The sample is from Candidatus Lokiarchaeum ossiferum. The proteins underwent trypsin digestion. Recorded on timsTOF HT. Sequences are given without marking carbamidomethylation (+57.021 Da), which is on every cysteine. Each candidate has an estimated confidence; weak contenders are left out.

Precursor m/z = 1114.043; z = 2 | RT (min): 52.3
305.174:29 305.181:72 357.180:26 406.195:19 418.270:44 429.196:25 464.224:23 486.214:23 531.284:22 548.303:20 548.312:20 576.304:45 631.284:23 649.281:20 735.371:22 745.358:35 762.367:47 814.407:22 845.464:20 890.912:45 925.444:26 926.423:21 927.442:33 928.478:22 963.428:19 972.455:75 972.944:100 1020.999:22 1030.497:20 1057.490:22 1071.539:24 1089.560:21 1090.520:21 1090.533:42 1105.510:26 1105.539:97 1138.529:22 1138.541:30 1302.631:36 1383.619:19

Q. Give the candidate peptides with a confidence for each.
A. {"IGIYEGEYNVDEANELLGTK": 0.99}

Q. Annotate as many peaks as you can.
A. parent-17^2 1105.539, y17^2 972.455, y3 305.181, b7 762.367, b5 576.304, y16^2 890.912, y4 418.270, y12 1302.631, b10 1138.541, b8 925.444, y10-18 1071.539, y19^2 1057.490, y10 1089.560, y8 845.464, y17-18^2 963.428, internal IYE 406.195

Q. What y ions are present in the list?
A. y3, y4, y8, y10, y12, y16, y17 and y19.